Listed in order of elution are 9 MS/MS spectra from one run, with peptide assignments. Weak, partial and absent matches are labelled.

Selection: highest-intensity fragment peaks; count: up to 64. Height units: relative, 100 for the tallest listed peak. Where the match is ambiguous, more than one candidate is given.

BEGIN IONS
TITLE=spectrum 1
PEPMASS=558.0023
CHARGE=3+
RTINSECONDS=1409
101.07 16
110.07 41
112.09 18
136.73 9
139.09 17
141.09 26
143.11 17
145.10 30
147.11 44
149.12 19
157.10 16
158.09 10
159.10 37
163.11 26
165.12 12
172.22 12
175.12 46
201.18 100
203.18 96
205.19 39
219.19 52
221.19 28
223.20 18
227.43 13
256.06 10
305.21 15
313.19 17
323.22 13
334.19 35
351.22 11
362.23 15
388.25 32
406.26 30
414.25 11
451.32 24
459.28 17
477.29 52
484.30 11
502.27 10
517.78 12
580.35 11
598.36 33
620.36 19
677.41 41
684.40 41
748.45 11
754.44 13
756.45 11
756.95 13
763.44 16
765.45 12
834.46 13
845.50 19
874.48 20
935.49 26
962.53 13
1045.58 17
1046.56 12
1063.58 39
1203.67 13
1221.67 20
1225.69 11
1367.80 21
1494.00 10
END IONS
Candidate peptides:
* [iTRAQ8plex]-TAPPRPAPEK[iTRAQ8plex]: 0.95
Modified residues: an iTRAQ 8-plex tag on the N-terminus and an iTRAQ 8-plex tag on K10; Elemental formula: C61[13C]14H126N20[15N]2O20; Calculated mass: 1670.9929 Da
Assignments: 451.32 y_1, 580.35 y_2, 677.41 y_3, 748.45 y_4, 845.50 y_5, 598.36 y_8++, 406.26 b_1, 477.29 b_2, 414.25 b_5++, 1221.67 b_9, 459.28 b_2-H2O, 1203.67 b_9-H2O, 112.09 imm(R-NH3), 305.21 whole tag

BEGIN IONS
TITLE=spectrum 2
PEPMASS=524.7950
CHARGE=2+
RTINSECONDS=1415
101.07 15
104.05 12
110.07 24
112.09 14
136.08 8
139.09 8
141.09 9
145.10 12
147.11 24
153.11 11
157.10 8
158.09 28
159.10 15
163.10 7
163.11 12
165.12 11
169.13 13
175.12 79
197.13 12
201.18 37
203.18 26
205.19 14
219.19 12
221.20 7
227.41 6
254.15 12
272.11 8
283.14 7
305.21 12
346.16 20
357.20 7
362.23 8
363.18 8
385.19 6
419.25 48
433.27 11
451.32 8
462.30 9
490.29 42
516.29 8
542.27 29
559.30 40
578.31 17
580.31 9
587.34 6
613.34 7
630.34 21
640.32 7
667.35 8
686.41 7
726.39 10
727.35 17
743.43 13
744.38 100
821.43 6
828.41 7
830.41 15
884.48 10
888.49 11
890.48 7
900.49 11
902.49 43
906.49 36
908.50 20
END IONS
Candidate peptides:
* [iTRAQ8plex]-NAPVGMR: 0.80
* other: 0.20
Assignments: 175.12 y_1, 363.18 y_3, 559.30 y_5, 630.34 y_6, 419.25 b_1, 490.29 b_2, 587.34 b_3, 686.41 b_4, 743.43 b_5, 158.09 y_1-NH3, 346.16 y_3-NH3, 542.27 y_5-NH3, 462.30 a_2, 516.29 precursor-NH3++, 254.15 int. PVG, 385.19 int. PVGM, 104.05 imm(M), 112.09 imm(R-NH3), 305.21 whole tag

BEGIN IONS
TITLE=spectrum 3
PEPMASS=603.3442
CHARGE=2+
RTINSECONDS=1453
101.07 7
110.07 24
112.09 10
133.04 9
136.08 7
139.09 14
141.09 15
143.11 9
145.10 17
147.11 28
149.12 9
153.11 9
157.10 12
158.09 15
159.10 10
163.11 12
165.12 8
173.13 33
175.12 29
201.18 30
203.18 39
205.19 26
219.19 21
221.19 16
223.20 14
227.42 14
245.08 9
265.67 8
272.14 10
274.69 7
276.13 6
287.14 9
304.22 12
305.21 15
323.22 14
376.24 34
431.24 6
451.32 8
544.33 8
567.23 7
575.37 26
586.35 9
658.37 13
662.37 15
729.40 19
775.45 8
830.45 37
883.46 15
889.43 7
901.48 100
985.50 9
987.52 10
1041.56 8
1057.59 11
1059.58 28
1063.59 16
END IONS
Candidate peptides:
* [iTRAQ8plex]-ATANLAAGGR: 0.85
* other: 0.15
Modified residues: an iTRAQ 8-plex tag on the N-terminus; Elemental formula: C43[13C]7H88N17[15N]O16; Calculated mass: 1204.6831 Da
Assignments: 175.12 y_1, 431.24 y_5, 544.33 y_6, 658.37 y_7, 729.40 y_8, 830.45 y_9, 376.24 b_1, 662.37 b_4, 775.45 b_5, 158.09 y_1-NH3, 272.14 y_3-NH3, 287.14 int. TAN, 112.09 imm(R-NH3)

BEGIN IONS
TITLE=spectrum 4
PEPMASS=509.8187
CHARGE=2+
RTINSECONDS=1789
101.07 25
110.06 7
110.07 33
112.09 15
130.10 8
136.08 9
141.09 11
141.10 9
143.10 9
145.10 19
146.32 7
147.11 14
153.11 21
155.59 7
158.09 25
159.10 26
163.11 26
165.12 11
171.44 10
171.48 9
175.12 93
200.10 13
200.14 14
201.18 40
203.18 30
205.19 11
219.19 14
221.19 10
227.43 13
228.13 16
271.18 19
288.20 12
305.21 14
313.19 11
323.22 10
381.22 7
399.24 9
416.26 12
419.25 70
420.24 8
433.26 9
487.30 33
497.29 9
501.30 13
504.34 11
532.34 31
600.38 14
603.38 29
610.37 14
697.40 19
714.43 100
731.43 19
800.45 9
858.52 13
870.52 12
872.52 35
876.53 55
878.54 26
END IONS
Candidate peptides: no confident match

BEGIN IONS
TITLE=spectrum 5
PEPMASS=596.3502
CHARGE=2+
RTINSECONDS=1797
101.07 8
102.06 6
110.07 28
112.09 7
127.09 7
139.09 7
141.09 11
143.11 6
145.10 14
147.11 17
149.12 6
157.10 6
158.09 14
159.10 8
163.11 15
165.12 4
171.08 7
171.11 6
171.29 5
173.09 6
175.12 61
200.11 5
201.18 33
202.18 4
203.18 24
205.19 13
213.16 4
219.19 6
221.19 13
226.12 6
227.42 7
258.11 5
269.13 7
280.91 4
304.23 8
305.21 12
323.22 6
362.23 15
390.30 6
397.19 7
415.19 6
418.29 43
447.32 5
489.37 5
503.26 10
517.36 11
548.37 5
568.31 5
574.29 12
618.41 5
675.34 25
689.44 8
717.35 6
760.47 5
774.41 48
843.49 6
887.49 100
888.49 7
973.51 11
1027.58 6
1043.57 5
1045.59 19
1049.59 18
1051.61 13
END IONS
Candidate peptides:
* [iTRAQ8plex]-LVTAAQER: 0.70
* other: 0.30
Assignments: 175.12 y_1, 503.26 y_4, 574.29 y_5, 675.34 y_6, 774.41 y_7, 418.29 b_1, 517.36 b_2, 618.41 b_3, 689.44 b_4, 158.09 y_1-NH3, 415.19 y_3-NH3, 390.30 a_1, 489.37 a_2, 101.07 imm(Q), 102.06 imm(E), 112.09 imm(R-NH3), 305.21 whole tag

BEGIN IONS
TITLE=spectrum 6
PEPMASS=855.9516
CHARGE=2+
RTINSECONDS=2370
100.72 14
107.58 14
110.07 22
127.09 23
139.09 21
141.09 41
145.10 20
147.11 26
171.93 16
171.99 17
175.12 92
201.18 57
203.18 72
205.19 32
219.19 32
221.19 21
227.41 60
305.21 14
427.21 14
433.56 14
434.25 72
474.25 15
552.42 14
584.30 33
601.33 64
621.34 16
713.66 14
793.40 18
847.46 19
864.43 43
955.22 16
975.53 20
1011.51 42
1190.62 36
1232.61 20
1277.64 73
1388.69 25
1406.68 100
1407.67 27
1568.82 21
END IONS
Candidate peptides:
* [iTRAQ8plex]-ESGASGAFVPSLER: 0.95
Modified residues: an iTRAQ 8-plex tag on the N-terminus; Elemental formula: C67[13C]7H119N20[15N]O25; Calculated mass: 1709.8891 Da
Assignments: 175.12 y_1, 601.33 y_5, 847.46 y_7, 975.53 y_9, 1190.62 y_12, 1277.64 y_13, 434.25 b_1, 793.40 b_6, 864.43 b_7, 1011.51 b_8, 584.30 y_5-NH3

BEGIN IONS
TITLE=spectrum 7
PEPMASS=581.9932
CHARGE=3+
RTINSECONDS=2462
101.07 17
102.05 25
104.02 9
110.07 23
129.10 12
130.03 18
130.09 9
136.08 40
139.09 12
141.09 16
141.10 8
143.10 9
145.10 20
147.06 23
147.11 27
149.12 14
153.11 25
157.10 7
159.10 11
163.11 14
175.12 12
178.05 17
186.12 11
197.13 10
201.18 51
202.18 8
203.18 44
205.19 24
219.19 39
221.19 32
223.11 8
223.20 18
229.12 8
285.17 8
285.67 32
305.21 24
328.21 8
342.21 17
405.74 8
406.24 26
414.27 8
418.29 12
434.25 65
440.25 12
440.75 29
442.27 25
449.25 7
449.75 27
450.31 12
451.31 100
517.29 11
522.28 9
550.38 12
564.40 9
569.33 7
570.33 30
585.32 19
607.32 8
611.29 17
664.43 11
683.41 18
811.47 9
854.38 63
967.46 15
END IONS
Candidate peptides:
* [iTRAQ8plex]-HQLQSDGSLVISR: 0.35
* other: 0.65
Assignments: 175.12 y_1, 442.27 b_1, 570.33 b_2, 285.67 b_2++, 683.41 b_3, 342.21 b_3++, 811.47 b_4, 406.24 b_4++, 449.75 b_5++, 522.28 y_10-H2O++, 440.75 b_5-H2O++, 414.27 a_1, 101.07 imm(Q), 110.07 imm(H)

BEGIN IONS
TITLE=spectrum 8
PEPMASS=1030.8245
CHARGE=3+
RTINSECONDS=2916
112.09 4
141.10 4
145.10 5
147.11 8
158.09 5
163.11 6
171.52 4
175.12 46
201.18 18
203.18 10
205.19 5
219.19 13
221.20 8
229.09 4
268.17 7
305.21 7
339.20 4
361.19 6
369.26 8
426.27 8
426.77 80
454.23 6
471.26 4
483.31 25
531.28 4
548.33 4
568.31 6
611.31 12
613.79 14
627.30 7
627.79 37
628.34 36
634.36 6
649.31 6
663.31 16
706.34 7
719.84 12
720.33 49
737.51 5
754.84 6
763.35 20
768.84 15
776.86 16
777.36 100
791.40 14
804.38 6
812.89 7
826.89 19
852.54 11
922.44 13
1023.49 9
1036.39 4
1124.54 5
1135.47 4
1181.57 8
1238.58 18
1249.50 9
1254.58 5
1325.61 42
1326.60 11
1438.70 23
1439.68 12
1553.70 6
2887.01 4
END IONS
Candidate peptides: unassigned

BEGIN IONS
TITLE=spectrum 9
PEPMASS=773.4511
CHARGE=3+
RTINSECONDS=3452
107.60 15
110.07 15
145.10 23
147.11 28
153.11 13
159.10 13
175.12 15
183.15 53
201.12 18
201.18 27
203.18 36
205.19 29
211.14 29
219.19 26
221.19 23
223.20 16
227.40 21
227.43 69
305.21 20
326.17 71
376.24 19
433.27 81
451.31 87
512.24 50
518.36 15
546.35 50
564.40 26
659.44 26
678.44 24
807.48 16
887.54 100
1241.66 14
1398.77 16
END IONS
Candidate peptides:
* [iTRAQ8plex]-QLLDLPLDADLENLK[iTRAQ8plex]: 0.99
Modified residues: an iTRAQ 8-plex tag on the N-terminus and an iTRAQ 8-plex tag on K15; Elemental formula: C90[13C]14H176N24[15N]2O32; Calculated mass: 2317.3354 Da
Assignments: 451.31 y_1, 564.40 y_2, 678.44 y_3, 807.48 y_4, 433.27 b_1, 546.35 b_2, 659.44 b_3, 887.54 b_5, 1398.77 b_10, 518.36 a_2, 183.15 int. LP-CO, 211.14 int. LP, 326.17 int. DLP

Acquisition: The sample analysed here came from Capra hircus. Recorded for this sample: strain: Anhui white goat; material: ovary; itraq mix: prepubertal and pubertal ovaries. The proteins underwent trypsin digestion. Mass spectrometer: Q Exactive HF.